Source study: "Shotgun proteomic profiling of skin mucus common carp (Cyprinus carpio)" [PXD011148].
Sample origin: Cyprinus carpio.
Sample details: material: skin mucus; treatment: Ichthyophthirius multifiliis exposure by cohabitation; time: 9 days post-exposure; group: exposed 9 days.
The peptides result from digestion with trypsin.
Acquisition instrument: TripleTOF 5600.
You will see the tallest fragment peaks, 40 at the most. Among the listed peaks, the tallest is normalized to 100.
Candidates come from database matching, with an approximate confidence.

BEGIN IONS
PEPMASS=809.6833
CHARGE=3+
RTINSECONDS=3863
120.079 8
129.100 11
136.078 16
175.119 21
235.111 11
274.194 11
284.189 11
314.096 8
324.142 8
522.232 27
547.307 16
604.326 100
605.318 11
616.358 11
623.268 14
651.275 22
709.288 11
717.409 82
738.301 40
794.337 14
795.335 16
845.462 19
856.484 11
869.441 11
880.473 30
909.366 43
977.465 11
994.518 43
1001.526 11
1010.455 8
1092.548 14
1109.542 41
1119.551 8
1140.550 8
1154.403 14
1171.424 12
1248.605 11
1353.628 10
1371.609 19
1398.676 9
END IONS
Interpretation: RYSDESGNM[Oxidation]DFDNYIGC[Carbamidomethyl]LVR 99%
PTMs: oxidation on M9 and carbamidomethylation on C17 | Matched intensity: 68% | Cleavages seen: 13 of 19
Ion assignments:
175.12 → y1
547.31 → y4
604.33 → y5
717.41 → y6
880.47 → y7
994.52 → y8
1109.54 → y9
522.23 → b4
651.28 → b5
738.30 → b6
795.34 → b7
909.37 → b8
1171.42 → b10
1353.63 → y11-H2O
1154.40 → b10-NH3
120.08 → Imm-F
136.08 → Imm-Y